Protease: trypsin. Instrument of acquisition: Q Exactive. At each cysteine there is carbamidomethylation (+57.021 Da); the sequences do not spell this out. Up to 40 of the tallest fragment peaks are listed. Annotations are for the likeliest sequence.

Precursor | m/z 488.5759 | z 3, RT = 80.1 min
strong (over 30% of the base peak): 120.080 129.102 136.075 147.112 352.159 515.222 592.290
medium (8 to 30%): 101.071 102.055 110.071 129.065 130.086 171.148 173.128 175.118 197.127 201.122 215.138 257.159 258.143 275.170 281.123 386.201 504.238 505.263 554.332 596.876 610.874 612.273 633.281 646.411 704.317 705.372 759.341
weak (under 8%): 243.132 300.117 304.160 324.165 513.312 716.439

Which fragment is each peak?
y1 147.112
y2 275.170
y4 505.263
y5 592.290
y6 705.372
b2 281.123
b3 352.159
b4 515.222
b5 612.273
b6 759.341
y1-H2O 129.102
y1-NH3 130.086
y2-H2O 257.159
y2-NH3 258.143
y3-H2O 386.201
a3 324.165
int. LS-CO 173.128
int. LS 201.122
imm(Q) 101.071
imm(E) 102.055
imm(H) 110.071
imm(F) 120.080
imm(Y) 136.075

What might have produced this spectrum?
[Acetyl]-THAYPFLSTEQK - 99%

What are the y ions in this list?
y1, y2, y4, y5 and y6.

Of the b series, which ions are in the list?
b2, b3, b4, b5 and b6.

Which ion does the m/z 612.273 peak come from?
m/z 612.273 is b5: the first 5 residues (THAYP), charge 1+.

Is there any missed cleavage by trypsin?
None were missed.